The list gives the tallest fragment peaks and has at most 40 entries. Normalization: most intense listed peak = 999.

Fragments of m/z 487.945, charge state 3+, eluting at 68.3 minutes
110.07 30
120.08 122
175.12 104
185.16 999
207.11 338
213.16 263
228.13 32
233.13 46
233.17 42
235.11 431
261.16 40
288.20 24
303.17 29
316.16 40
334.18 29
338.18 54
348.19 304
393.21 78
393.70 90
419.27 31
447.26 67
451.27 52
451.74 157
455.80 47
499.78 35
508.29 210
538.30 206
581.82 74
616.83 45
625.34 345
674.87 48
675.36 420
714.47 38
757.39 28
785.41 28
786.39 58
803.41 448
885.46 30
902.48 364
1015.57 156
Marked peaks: {"y1": 175.12, "y2": 288.20, "y3": 451.27, "y4": 538.30, "y5": 675.36, "y5^2+": 338.18, "y6": 803.41, "y7": 902.48, "y7^2+": 451.74, "y8": 1015.57, "y8^2+": 508.29, "y9^2+": 581.82, "y10^2+": 625.34, "y11^2+": 674.87, "b2": 213.16, "b4": 447.26, "y6-18": 785.41, "y6-17": 786.39, "y6-18^2+": 393.21, "y6-17^2+": 393.70, "y7-17": 885.46, "y8-17^2+": 499.78, "y10-17^2+": 616.83, "a2": 185.16, "a4": 419.27, "int. SF-28": 207.11, "int. VQ": 228.13, "int. FL-28": 233.17, "int. SF": 235.11, "int. FL": 261.16, "int. VSF-18": 316.16, "int. VSF": 334.18, "int. SFL": 348.19, "imm(H)": 110.07, "imm(F)": 120.08}
Best match: LVSFLVQHSYLR (0.99)
PTMs: none | Calculated mass: 1460.8140 Da | Matched intensity: 97% | Backbone bonds with an ion: 11 of 11 | Source protein: Transcriptional regulator, IclR family (Pden_4923, A1BBT9) | Protein's organism: Paracoccus denitrificans

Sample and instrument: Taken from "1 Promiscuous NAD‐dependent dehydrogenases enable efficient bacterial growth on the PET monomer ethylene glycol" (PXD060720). The analysed material came from Paracoccus denitrificans SD1. Sample conditions: material: cells. Enzymatic digestion was performed using trypsin. Spectra from Orbitrap Exploris 480, fragmentation method HCD.